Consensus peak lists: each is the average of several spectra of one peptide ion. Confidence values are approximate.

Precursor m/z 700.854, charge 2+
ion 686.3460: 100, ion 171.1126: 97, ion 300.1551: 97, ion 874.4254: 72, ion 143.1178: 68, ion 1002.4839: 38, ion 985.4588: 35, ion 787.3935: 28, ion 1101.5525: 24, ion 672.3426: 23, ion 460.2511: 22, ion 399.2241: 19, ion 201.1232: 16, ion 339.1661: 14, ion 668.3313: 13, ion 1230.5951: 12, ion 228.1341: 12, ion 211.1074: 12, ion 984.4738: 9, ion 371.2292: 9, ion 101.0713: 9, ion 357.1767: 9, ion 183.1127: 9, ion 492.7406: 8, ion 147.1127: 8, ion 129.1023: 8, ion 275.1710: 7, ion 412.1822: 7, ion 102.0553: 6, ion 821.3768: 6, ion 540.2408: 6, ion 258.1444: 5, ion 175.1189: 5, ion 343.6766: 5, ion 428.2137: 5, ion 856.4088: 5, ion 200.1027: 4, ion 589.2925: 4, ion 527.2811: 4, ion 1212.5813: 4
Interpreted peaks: y1 +K (147.1127) | y2 +Q (275.1710) | y4 +GQ (460.2511) | y5 +E (589.2925) | y6 +P (686.3460) | y6++ (343.6766) | y7 +T (787.3935) | y8 +S (874.4254) | y9 +Q (1002.4839) | y10 +V (1101.5525) | y11 +E (1230.5951) | b2 +AV (171.1126) | b3 +E (300.1551) | b4 +V (399.2241) | b5 +Q (527.2811) | y1-H2O (129.1023) | y2-NH3 (258.1444) | y6-H2O (668.3313) | y8-H2O (856.4088) | y9-H2O (984.4738) | y9-NH3 (985.4588) | y9-H2O++ (492.7406) | y11-H2O (1212.5813) | a2 (143.1178) | a4 (371.2292) | int VQ (228.1341) | int EVQ-H2O (339.1661) | int EVQ (357.1767) | int PEGQ (412.1822) | int PEGQQ (540.2408) | imm(Q) (101.0713) | imm(E) (102.0553)
Peptide call: AVEVQSTPEGQQK (prob. 99%)
Mods: none | Matched intensity: 91% | Backbone bonds with an ion: 10 of 12 | Protein match: Multiple stress resistance protein BhsA (bhsA, P0AB40) | Residues: 23-35

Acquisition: Species sampled: Escherichia coli. The data were collected using HCD fragmentation.